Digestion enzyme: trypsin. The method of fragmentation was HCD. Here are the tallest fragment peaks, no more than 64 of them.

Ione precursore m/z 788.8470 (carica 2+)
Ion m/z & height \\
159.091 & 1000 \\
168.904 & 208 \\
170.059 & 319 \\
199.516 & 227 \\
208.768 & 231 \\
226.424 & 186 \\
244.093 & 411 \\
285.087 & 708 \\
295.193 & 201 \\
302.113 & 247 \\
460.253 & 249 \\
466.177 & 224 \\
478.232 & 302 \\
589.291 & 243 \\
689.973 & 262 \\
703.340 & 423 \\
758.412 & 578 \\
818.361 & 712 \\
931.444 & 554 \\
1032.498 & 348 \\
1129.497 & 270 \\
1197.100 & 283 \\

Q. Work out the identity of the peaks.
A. 159.09: W immonium | 244.09: int EN | 302.11: b2+ | 460.25: y4+ | 589.29: y5+ | 703.34: y6+ | 818.36: y7+ | 931.44: y8+ | 1032.50: y9+ | 1129.50: y10-NH3+

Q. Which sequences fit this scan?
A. WDENTIDNENAQK
Chance of being right: 99%

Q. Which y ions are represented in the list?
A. y4, y5, y6, y7, y8 and y9.

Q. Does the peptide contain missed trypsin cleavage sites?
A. Zero.

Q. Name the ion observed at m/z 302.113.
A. m/z 302.113 represents b2+, namely the first 2 residues (WD), charge 1+.